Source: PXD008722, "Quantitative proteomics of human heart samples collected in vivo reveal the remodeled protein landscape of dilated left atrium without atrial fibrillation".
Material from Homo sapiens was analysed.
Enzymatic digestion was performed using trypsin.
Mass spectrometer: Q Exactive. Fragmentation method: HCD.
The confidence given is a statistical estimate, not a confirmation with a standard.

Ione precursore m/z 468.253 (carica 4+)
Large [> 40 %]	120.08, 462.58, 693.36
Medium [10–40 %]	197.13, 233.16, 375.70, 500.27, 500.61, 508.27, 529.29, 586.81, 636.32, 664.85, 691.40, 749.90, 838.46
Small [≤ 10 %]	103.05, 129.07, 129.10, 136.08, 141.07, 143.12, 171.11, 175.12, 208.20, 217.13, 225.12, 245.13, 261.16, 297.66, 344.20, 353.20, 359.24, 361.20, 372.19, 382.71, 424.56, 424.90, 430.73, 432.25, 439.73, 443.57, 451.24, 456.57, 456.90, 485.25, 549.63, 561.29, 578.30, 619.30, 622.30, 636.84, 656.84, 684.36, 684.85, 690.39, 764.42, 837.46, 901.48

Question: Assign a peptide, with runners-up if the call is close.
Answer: (pyro)-QLFLGGVDRHKQFWR
Certainty: near certain
Not ruled out: n/a

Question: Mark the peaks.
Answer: 120.08: imm. F, 143.12: int LG-CO, 171.11: int LG, 175.12: y1, 197.13: a2, 225.12: b2, 233.16: int LF-CO, 261.16: int LF, 344.20: a3, 353.20: y7 3+, 361.20: y2, 372.19: b3, 382.71: y5 2+, 424.56: y9 3+, 424.90: y9 3+ isotope, 443.57: y10 3+, 451.24: y6 2+, 462.58: y11 3+, 500.27: y12 3+, 500.61: y12 3+ isotope, 508.27: y3, 529.29: y7 2+, 586.81: y8 2+, 619.30: y4-NH3, 636.32: y4, 664.85: y10 2+, 684.36: y11-H2O 2+, 684.85: y11-NH3 2+, 693.36: y11 2+, 749.90: y12 2+, 764.42: y5, 901.48: y6

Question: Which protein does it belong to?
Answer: ADP/ATP translocase 1 (SLC25A4, P12235), residues 97 to 111.

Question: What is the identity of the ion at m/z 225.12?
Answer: Identity of m/z 225.12: b2 - the first 2 residues (QL), charge 1+.

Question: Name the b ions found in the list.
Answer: b2 and b3.

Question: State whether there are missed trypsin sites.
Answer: 2 left uncut: after R9 and K11.